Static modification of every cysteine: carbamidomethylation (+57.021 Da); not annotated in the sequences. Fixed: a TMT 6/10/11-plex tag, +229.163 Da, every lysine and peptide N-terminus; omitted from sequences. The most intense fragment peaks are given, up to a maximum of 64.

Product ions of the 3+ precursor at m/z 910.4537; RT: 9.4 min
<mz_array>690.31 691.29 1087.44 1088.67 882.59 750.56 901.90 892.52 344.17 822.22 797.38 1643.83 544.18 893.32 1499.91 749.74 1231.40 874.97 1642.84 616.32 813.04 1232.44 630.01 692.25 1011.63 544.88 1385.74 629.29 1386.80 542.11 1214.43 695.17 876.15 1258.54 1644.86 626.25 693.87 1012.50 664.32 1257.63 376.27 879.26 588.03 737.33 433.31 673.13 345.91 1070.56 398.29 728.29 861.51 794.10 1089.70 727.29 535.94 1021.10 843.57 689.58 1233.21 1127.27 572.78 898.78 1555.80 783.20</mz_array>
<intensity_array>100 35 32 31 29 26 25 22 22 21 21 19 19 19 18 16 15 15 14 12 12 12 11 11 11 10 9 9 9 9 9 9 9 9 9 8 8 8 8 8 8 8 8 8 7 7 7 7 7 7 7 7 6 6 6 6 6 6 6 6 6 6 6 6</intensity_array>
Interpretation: NPGQTCEQLQLGSPNGEPCGK
Posterior probability: 99%
Mods: only the fixed ones; Elemental formula: C107[13C]8H187N31[15N]2O39S2; Precursor error: +2.9 ppm; Explained intensity: 50%; Backbone bonds with an ion: 12 of 20; Source protein: Integrin alpha-4 (ITGA4, P13612)
Fragment annotation: 344.17 -> b1 | 345.91 -> y4²⁺ | 376.27 -> y1 | 433.31 -> y2 | 544.18 -> y8²⁺ | 572.78 -> b8²⁺ | 616.32 -> y10²⁺ | 626.25 -> b4 | 629.29 -> b9²⁺ | 664.32 -> y11-NH3²⁺ or y11-H2O²⁺ | 690.31 -> y4 | 691.29 -> y4 iso1 | 727.29 -> b5 | 737.33 -> y12²⁺ | 749.74 -> b11²⁺ | 813.04 -> b13-H2O²⁺ | 822.22 -> b13²⁺ | 861.51 -> b14-H2O²⁺ | 1011.63 -> b17-H2O²⁺ | 1087.44 -> y8 | 1231.40 -> y10 | 1232.44 -> y10 iso1 | 1257.63 -> b9 | 1385.74 -> b10 | 1386.80 -> b10 iso1 | 1555.80 -> b12 | 1642.84 -> b13

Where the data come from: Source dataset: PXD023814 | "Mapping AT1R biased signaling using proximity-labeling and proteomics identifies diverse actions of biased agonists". The sample derives from Homo sapiens. Sample details: material: cells (streptavidin-enriched proximity-labeled proteins); genotype: doxycycline-inducible AT1R-APEX overexpression; extract: biotin-streptavidin enrichment; method: TMT multiplexed labeling, Orbitrap. Digested with trypsin. Fragmentation by CID. Fragments were measured at unit resolution, so match them within 0.5 m/z.